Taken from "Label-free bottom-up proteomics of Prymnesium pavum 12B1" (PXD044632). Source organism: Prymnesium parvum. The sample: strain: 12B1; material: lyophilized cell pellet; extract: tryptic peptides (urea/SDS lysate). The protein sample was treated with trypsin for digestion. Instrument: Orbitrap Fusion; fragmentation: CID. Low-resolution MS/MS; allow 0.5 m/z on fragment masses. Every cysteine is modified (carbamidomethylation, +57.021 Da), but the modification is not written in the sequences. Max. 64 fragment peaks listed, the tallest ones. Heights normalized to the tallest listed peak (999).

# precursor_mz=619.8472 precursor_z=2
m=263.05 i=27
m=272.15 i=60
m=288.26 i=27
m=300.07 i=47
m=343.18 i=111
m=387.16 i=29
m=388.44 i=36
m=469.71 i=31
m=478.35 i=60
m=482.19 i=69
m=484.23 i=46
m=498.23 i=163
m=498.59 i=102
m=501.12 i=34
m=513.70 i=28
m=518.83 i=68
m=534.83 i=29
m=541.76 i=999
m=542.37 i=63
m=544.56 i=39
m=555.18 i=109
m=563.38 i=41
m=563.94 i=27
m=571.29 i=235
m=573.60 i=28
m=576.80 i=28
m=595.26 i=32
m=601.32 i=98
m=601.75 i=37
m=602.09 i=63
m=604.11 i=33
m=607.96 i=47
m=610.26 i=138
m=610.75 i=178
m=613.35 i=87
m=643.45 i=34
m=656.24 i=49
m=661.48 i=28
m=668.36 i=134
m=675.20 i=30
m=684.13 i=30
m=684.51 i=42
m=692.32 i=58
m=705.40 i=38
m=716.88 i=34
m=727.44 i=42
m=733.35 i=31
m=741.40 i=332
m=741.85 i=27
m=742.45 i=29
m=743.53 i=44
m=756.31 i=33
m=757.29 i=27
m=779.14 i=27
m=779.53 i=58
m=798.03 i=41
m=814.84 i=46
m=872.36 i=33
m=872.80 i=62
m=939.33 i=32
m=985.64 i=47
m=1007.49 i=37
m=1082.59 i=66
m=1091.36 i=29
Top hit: GVPLMGLPELGR
Estimated confidence: firm
Share of listed intensity explained: 50%
Bond coverage: 6 of 11
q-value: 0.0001
Source protein: Leishmanolysin-like peptidase (AB1Y20_010821, A0AB34ITW1)
Residues: 356-367
Labelled peaks:
m=263.05 i=27 <?>
m=272.15 i=60 <?>
m=288.26 i=27 <?>
m=300.07 i=47 <?>
m=343.18 i=111 <y6^2+>
m=387.16 i=29 <?>
m=388.44 i=36 <?>
m=469.71 i=31 <?>
m=478.35 i=60 <?>
m=482.19 i=69 <?>
m=484.23 i=46 <?>
m=498.23 i=163 <b5>
m=498.59 i=102 <?>
m=501.12 i=34 <?>
m=513.70 i=28 <?>
m=518.83 i=68 <?>
m=534.83 i=29 <?>
m=541.76 i=999 <y10^2+>
m=542.37 i=63 <?>
m=544.56 i=39 <?>
m=555.18 i=109 <b6>
m=563.38 i=41 <?>
m=563.94 i=27 <?>
m=571.29 i=235 <y5>
m=573.60 i=28 <?>
m=576.80 i=28 <?>
m=595.26 i=32 <?>
m=601.32 i=98 <?>
m=601.75 i=37 <?>
m=602.09 i=63 <?>
m=604.11 i=33 <?>
m=607.96 i=47 <?>
m=610.26 i=138 <?>
m=610.75 i=178 <prec-H2O^2+>
m=613.35 i=87 <?>
m=643.45 i=34 <?>
m=656.24 i=49 <?>
m=661.48 i=28 <?>
m=668.36 i=134 <b7>
m=675.20 i=30 <?>
m=684.13 i=30 <?>
m=684.51 i=42 <?>
m=692.32 i=58 <?>
m=705.40 i=38 <?>
m=716.88 i=34 <?>
m=727.44 i=42 <?>
m=733.35 i=31 <?>
m=741.40 i=332 <y7>
m=741.85 i=27 <?>
m=742.45 i=29 <?>
m=743.53 i=44 <?>
m=756.31 i=33 <?>
m=757.29 i=27 <?>
m=779.14 i=27 <?>
m=779.53 i=58 <?>
m=798.03 i=41 <?>
m=814.84 i=46 <?>
m=872.36 i=33 <y8>
m=872.80 i=62 <?>
m=939.33 i=32 <?>
m=985.64 i=47 <?>
m=1007.49 i=37 <b10>
m=1082.59 i=66 <y10>
m=1091.36 i=29 <?>